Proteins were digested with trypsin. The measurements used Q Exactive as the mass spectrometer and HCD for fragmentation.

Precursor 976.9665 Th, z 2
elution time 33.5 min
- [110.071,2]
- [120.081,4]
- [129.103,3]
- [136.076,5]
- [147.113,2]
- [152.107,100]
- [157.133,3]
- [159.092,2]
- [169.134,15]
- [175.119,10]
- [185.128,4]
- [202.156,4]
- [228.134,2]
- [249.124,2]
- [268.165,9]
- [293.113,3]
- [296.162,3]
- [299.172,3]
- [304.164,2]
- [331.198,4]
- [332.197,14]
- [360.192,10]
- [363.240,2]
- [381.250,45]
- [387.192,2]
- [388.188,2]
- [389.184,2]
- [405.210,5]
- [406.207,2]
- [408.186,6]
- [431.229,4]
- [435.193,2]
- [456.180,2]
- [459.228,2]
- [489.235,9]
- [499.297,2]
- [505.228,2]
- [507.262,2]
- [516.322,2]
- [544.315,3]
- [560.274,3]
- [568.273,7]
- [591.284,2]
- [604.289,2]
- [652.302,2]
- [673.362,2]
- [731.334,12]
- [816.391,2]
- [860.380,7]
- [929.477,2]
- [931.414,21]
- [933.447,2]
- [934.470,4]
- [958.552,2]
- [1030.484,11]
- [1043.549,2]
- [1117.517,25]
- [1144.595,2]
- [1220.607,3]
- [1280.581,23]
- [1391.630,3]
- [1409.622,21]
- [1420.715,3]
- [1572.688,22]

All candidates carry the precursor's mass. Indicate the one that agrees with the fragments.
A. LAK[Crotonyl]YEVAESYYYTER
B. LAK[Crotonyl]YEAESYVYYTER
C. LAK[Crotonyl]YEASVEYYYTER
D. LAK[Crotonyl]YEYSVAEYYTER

Which one? D, LAK[Crotonyl]YEYSVAEYYTER. How many b and y ions does each candidate match? 12 for A, 12 for B, 12 for C and 16 for D.

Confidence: high
Peak assignments:
136.076  immonium Y
157.133  a2
175.119  y1
185.128  b2
268.165  AK[Crotonyl] internal
293.113  YE internal
304.164  y2
332.197  K[Crotonyl]Y-CO internal
360.192  K[Crotonyl]Y internal
363.240  b3-H2O
381.250  b3
405.210  y3
431.229  AK[Crotonyl]Y internal
456.180  YEY internal
489.235  K[Crotonyl]YE internal
516.322  a4
544.315  b4
560.274  AK[Crotonyl]YE internal
568.273  y4
652.302  K[Crotonyl]YEY internal
673.362  b5
731.334  y5
816.391  b13-H2O++
860.380  y6
931.414  y7
1030.484  y8
1117.517  y9
1280.581  y10
1409.622  y11
1572.688  y12